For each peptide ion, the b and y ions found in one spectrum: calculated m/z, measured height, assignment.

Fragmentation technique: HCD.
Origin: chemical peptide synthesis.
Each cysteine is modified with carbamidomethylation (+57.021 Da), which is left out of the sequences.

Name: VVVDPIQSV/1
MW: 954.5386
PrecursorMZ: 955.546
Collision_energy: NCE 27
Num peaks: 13
199.144 9 b2
298.213 2 b3
333.177 22 y3
413.239 19 b4
446.261 2 y4
510.292 20 b5
543.314 100 y5
623.376 34 b6
658.341 34 y6
751.435 37 b7
757.409 10 y7
838.467 22 b8
856.477 1 y8

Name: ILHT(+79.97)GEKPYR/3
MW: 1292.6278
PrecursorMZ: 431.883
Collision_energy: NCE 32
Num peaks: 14
175.119 46 y1
218.121 21 y3^2
227.175 10 b2
282.169 4 y4^2
338.182 8 y2
364.234 6 b3
375.201 8 y6^2
435.235 100 y3
534.237 33 y8^2
563.330 27 y4
590.779 20 y9^2
692.373 6 y5
749.394 53 y6
930.408 3 y7

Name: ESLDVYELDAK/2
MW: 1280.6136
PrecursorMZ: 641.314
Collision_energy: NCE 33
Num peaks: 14
147.113 8 y1
217.082 17 b2
218.150 32 y2
333.177 24 y3
369.687 1 y6^2
445.193 8 b4
446.261 27 y4
544.261 2 b5
575.304 30 y5
738.367 100 y6
837.435 34 y7
952.462 50 y8
1065.546 14 y9
1152.578 3 y10

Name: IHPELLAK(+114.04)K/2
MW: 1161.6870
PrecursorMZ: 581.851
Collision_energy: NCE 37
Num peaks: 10
147.113 9 y1
251.150 100 b2
389.251 54 y2
456.779 5 y7^2
460.288 33 y3
525.309 7 y8^2
573.372 13 y4
686.456 15 y5
815.499 8 y6
912.551 58 y7

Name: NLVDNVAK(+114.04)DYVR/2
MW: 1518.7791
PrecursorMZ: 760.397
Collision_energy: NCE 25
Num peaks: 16
175.119 20 y1
228.134 63 b2
327.203 46 b3
437.251 10 y3
552.278 25 y4
556.273 16 b5
597.299 9 y9^2
646.833 33 y10^2
655.341 22 b6
703.375 29 y11^2
794.416 25 y5
865.453 92 y6
964.521 25 y7
1078.564 36 y8
1193.591 100 y9
1292.659 35 y10

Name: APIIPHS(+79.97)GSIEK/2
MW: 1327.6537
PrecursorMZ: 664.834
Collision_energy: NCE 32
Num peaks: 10
147.113 45 y1
169.097 44 b2
276.155 12 y2
282.181 100 b3
395.265 26 b4
467.705 21 y8^2
533.293 12 y5
700.291 8 y6
934.403 91 y8
1047.487 12 y9

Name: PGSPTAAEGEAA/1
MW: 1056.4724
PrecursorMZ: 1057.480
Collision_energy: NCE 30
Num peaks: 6
155.081 18 b2
242.114 28 b3
290.135 40 y3
347.156 45 y4
711.331 100 b8
768.352 56 b9

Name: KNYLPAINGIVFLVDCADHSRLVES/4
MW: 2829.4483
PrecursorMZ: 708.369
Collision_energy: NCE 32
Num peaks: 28
106.050 5 y1
136.074 12 immonium Y
243.145 2 b2
308.676 6 b5^2
344.195 3 b6^2
457.758 8 b8^2
486.269 37 b9^2
519.293 41 b4
587.269 16 y10^2
644.783 22 y11^2
687.382 64 b6
690.378 17 y6
694.317 57 y12^2
750.859 56 y13^2
800.466 29 b7
824.393 100 y14^2
827.437 19 y7
873.928 98 y15^2
914.509 7 b8
930.470 5 y16^2
942.464 8 y8
958.980 14 y17^2
971.531 42 b9
1013.501 7 y9
1016.002 9 y18^2
1084.615 12 b10
1173.532 9 y10
1288.559 14 y11

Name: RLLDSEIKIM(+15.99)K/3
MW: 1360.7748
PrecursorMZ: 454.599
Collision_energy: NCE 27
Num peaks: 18
147.113 27 y1
268.167 6 y4^2
270.192 6 b2
294.148 12 y2
324.709 45 y5^2
383.277 9 b3
407.232 24 y3
432.747 64 y7^2
498.303 73 b4
534.824 15 b9^2
535.327 39 y4
585.336 48 b5
608.342 18 b10^2
648.411 27 y5
714.378 100 b6
777.454 3 y6
827.462 21 b7
955.557 3 b8